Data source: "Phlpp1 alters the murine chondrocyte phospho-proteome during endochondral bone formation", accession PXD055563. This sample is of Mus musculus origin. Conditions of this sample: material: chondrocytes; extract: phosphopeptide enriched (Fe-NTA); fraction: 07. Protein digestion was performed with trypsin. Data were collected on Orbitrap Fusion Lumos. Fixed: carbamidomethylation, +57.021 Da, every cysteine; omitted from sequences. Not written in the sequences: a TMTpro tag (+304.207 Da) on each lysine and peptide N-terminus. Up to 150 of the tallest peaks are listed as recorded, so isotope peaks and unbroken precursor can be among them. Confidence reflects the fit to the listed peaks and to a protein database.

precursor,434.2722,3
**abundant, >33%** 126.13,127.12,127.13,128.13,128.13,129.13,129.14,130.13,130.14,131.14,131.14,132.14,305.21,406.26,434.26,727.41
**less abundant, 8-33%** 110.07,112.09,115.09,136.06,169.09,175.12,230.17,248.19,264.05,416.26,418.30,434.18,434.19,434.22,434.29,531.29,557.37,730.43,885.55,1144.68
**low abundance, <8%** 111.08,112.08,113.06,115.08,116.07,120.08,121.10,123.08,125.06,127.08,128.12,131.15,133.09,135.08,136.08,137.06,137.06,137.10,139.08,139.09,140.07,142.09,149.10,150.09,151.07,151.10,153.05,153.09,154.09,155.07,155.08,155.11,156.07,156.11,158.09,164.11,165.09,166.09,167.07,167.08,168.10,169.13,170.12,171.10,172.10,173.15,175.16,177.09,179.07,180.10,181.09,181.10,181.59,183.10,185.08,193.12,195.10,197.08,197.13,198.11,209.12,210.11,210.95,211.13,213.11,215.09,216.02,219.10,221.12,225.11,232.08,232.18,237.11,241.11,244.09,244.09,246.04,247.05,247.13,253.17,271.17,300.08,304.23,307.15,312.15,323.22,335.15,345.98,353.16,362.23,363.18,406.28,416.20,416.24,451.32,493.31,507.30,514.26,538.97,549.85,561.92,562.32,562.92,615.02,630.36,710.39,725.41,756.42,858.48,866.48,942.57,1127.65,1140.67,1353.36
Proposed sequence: LRPVDQLR (almost certain)
Formula: C51[13C]7H102N16[15N]2O15
Mass error: +0.0 ppm
Bond coverage: 7 of 7
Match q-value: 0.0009
From protein: Nuclear pore complex protein Nup155 (Nup155, Q99P88)
Residues: 514-521
Protein's organism: Mus musculus
Observed mass: 1299.795 Da
Ions assigned: {"126.13": "reporter ion", "130.13": "reporter ion", "127.12": "reporter ion", "129.13": "reporter ion", "131.14": "reporter ion", "128.13": "reporter ion", "130.14": "reporter ion", "305.21": "whole tag", "128.13": "reporter ion", "727.41": "y6", "131.14": "reporter ion", "127.13": "reporter ion", "129.14": "reporter ion", "132.14": "reporter ion", "175.12": "y1", "416.26": "y3", "885.55": "b5", "112.09": "immonium R-NH3", "418.30": "b1", "531.29": "y4", "557.37": "b2-NH3", "630.36": "y5", "158.09": "y1-NH3", "271.17": "y2-NH3", "866.48": "y7-NH3", "312.15": "int. PVD", "507.30": "b6^2", "128.12": "reporter ion", "710.39": "y6-NH3", "131.15": "reporter ion", "514.26": "y4-NH3"}